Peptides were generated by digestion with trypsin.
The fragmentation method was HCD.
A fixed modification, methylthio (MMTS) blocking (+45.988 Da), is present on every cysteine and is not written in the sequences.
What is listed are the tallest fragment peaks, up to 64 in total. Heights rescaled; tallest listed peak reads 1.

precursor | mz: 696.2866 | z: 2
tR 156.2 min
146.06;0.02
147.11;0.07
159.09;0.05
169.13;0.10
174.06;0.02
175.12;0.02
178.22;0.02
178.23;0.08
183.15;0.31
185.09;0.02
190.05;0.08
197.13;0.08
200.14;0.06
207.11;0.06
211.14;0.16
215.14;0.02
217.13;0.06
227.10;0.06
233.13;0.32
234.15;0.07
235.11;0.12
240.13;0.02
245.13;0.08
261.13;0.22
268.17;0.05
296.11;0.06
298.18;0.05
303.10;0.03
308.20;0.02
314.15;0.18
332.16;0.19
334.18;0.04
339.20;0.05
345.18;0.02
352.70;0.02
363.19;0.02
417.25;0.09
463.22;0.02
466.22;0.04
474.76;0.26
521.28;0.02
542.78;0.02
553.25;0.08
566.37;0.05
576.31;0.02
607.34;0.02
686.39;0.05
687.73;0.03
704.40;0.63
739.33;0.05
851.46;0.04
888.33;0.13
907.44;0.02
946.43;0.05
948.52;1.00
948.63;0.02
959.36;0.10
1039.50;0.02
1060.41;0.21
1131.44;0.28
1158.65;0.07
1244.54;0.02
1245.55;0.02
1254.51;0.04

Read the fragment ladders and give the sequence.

The precursor ion (m/z 696.2866, charge 2+) has a neutral mass of 1390.559 Da.

From the C-terminus, the y series, with water plus one proton (19.018) as its origin:
y1 147.11: +128.09 = K
y2 296.11: +149.00 = C(+45.99)
y4 466.22: +170.11 = tentatively A + V, or G + L/I, order unknown
y5 553.25: +87.03 = S
y6 739.33: +186.08 = W
y7 888.33: +149.00 = C(+45.99)
y8 959.36: +71.03 = A
y9 1060.41: +101.05 = T
y10 1131.44: +71.03 = A
y11 1244.54: +113.10 = L/I
Mass difference, last y ion to MH+: 147.03 = M(+15.99)

Stepping through the b ions from the N-terminus, beginning from a proton (1.007):
b2 261.13: +260.12 = tentatively L/I + M(+15.99), or P + Y, order unknown
b3 332.16: +71.03 = A

Reading, N- to C-terminus: M[Oxidation]LATACWS[170.11]CK (unresolved stretches are given as masses). Any L could be I.

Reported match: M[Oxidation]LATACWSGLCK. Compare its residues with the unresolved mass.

The gap of 170.11 is GL, calculated 170.106.
The peptide's calculated mass is 1390.558 Da.

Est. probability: 99%
Peak assignments:
147.11  y_1+
159.09  immonium W
197.13  b_2-CH4SO+
233.13  a_2+
261.13  b_2+
268.17  b_3-CH4SO+
296.11  y_2+
314.15  b_3-H2O+
332.16  b_3+
466.22  y_4+
553.25  y_5+
739.33  y_6+
888.33  y_7+
959.36  y_8+
1060.41  y_9+
1131.44  y_10+
1244.54  y_11+
1245.55  y_11+ M+1
Probably co-isolated: FSPIPFPPLSYK/2 at m/z 696.88, with b_2+ 235.11, y_5+ 607.34, y_6+ 704.40, y_7+ 851.46, y_8+ 948.52, y_10+ 1158.65